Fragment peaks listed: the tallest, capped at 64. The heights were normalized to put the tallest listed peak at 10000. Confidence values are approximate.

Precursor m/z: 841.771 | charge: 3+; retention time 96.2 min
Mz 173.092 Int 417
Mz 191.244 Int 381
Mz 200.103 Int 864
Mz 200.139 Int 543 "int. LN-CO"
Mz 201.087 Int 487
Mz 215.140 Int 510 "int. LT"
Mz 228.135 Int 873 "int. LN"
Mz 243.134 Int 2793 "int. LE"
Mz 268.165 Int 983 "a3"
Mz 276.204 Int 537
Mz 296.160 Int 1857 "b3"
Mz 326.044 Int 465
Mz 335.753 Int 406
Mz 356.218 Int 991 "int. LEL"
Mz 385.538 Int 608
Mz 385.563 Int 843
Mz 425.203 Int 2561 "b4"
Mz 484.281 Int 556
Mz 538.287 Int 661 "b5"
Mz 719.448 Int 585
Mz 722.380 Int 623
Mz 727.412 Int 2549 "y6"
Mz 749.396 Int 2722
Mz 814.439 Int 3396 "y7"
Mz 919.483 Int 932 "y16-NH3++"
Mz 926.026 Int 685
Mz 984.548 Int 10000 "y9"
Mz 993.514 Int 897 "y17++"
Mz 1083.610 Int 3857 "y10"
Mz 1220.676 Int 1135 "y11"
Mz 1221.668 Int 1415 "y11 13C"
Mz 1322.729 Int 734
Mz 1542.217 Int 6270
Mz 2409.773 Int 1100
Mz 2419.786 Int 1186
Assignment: (pyro)-QALELMEQYLTHVGLSPEVLNR [0.90]
Mods: cyclisation to pyroglutamate on the N-terminus
Calculated mass: 2522.2839 Da
Intensity explained: 65%

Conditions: Conditions of this sample: organism: Treponema phagedenis; material: cell pellet. The proteins were cleaved with trypsin. Mass spectrometer used: Q Exactive.